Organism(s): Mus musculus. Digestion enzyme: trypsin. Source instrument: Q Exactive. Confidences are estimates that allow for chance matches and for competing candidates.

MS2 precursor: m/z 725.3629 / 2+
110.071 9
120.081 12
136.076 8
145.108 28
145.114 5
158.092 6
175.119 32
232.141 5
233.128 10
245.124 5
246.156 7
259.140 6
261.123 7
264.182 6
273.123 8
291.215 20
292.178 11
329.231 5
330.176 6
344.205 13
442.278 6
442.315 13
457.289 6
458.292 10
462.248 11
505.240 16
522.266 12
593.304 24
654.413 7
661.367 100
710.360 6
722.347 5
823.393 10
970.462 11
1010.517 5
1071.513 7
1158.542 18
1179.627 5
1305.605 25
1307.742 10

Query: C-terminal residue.
Arginine (R)

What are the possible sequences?
(+144.10)-FSTFTEAPYSR (high)

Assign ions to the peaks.
175.119  y1
522.266  y4
593.304  y5
722.347  y6
823.393  y7
970.462  y8
1071.513  y9
1158.542  y10
292.178  b1
158.092  y1-NH3
245.124  y2-NH3
505.240  y4-NH3
462.248  b3-H2O
710.360  b5-H2O
264.182  a1
120.081  imm. F
136.076  imm. Y
145.108  intact tag

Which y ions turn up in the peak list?
y1, y4, y5, y6, y7, y8, y9 and y10.